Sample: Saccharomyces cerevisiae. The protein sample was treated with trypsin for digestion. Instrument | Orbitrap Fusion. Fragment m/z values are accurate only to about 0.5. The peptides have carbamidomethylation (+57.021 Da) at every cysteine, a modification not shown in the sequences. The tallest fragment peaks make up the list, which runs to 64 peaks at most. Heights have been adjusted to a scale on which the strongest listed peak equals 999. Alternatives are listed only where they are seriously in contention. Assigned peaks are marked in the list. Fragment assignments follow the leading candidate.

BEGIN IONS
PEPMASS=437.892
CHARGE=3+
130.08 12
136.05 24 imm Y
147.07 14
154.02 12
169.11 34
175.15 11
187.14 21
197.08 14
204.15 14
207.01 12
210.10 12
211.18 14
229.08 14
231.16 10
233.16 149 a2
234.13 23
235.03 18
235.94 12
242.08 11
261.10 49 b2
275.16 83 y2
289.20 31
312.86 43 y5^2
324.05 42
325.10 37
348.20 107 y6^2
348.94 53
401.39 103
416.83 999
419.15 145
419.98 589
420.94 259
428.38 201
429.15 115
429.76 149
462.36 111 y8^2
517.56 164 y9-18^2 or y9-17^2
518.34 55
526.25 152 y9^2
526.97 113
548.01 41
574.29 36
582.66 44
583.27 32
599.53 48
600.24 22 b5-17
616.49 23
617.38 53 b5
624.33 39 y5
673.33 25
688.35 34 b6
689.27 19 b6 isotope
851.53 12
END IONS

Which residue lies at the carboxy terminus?
Lysine, symbol K.

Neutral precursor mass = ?
1310.654 Da, which is the difference m/z − 1.00728 multiplied by 3.

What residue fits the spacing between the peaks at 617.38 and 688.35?
Gap: 70.97 | Match: alanine (A) | Residue mass: 71.04

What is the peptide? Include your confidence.
M[Oxidation]IQLDAYGEKK [confident, 99%]